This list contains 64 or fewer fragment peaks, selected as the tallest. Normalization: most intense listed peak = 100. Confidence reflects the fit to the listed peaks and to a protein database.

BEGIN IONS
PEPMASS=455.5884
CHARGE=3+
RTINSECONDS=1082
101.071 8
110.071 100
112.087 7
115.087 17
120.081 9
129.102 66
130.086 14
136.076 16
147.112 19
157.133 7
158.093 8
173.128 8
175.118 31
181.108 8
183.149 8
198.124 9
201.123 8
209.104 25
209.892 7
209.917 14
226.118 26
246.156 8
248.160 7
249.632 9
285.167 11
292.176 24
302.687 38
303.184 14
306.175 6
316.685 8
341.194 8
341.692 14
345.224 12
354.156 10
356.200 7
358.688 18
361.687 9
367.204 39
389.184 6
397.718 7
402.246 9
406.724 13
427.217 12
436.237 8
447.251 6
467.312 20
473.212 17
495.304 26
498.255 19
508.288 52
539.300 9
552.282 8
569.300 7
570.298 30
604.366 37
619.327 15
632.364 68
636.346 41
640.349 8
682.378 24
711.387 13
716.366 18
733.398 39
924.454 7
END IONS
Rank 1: FRHGIAIAGTHGK (probable)
Modifications: none | Chemical formula: C61H97N21O15 | Monoisotopic mass: 1363.7473 Da | Precursor error: -2.9 ppm | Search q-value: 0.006 | Observed mass: 1363.743 Da | Residues whose order the peaks leave open: F1-G4, A8-T10, H11-G12
Ions assigned:
ion	m/z
H immonium	110.071
y(1)-H2O	129.102
y(6)	570.298
b(6)	682.378
y(1)	147.112
b(4)	498.255
b(6)^2	341.692
y(1)-NH3	130.086
F immonium	120.081
b(4)^2	249.632
y(3)	341.194
R-NH3 immonium	112.087
b(5)^2	306.175

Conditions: The sample was digested using trypsin. The mass spectrometer was Q Exactive HF.